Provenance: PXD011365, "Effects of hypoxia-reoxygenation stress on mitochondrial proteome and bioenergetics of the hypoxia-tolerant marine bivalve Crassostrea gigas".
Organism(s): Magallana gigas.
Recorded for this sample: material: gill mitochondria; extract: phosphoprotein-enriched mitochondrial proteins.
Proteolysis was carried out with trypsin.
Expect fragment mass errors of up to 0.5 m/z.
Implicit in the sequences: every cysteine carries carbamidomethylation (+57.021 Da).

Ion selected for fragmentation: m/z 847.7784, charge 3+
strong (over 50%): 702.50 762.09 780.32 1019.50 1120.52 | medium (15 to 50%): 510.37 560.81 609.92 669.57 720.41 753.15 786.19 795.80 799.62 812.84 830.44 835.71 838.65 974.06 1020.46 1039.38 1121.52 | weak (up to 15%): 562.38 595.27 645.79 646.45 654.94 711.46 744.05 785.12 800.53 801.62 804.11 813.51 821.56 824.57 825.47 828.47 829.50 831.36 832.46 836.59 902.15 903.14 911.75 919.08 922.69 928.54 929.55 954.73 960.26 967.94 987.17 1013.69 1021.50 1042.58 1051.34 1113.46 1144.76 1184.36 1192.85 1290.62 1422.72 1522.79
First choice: ANPPSQPSVTEVTITPTTADFIVR
Confidence: 0.90
Theoretical neutral mass: 2540.3122 Da; Precursor mass error: +0.4 ppm; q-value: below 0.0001; Protein: Neural cell adhesion molecule 1 (CGI_10021644, K1R7L4); Residues: 514-537; Species: Magallana gigas; Observed mass: 2540.313 Da; Stretches of unproven order: A1-Q6, P7-V9, T10-T13, A19-V23
Assigned peaks:
720.41 y6
821.56 y7
922.69 y8
1019.50 y9
510.37 y9++
1120.52 y10
560.81 y10++
832.46 y15++
974.06 y18++
595.27 b6
654.94 b13++
711.46 b14++
1522.79 b15
762.09 b15++
911.75 b18++
1184.36 b23++
1290.62 b13-H2O
645.79 b13-H2O++
702.50 b14-H2O++
1020.46 y9 iso1
1121.52 y10 iso1